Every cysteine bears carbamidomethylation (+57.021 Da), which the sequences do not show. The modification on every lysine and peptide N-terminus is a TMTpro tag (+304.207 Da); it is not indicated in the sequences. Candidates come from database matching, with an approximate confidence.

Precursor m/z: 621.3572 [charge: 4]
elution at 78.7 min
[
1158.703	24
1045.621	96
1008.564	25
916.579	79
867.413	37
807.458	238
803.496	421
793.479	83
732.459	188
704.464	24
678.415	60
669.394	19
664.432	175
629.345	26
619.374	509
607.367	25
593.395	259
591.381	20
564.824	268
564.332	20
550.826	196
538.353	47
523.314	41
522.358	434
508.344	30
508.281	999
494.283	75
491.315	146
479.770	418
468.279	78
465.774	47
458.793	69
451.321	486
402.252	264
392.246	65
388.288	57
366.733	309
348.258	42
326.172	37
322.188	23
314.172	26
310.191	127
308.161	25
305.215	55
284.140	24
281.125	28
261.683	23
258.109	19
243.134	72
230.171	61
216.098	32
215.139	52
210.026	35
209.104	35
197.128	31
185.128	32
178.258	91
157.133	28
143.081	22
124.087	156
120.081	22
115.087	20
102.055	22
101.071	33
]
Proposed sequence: SVQLAIEITTNSQEAAAK
Confidence: very strong
Modifications: only the fixed ones
Elemental formula: C95[13C]14H186N24[15N]4O36
Precursor mass error: +2.5 ppm
Intensity explained: 47%
Cleavages seen: 14 of 17
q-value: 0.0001
Source protein: Major vault protein (Mvp, Q9EQK5)
Taxon: Mus musculus
Neutral mass: 2481.400 Da
Peak annotations: 619.374 is b3; 451.321 is y1; 522.358 is y2; 803.496 is b5; 593.395 is y3; 732.459 is b4; 664.432 is y4; 491.315 is b2; 1045.621 is b7; 793.479 is y5; 916.579 is b6; 243.134 is int IE; 392.246 is b1; 305.215 is tag ion; 215.139 is int IT; 101.071 is Imm-Q; 185.128 is int LA; 216.098 is int TN; 197.128 is int IT-H2O; 157.133 is int LA-CO; 314.172 is int AIE; 1008.564 is y7; 1158.703 is b8; 704.464 is a4; 261.683 is y2²⁺; 143.081 is int AA; 102.055 is Imm-E; 115.087 is int AA-CO; 591.381 is a3; 258.109 is int QE

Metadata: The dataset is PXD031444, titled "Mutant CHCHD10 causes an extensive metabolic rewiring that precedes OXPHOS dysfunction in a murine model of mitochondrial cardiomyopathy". Taxon: Mus musculus. Sample conditions: material: heart. Protease used: trypsin. Fragmentation by HCD; spectra measured on Orbitrap Fusion Lumos.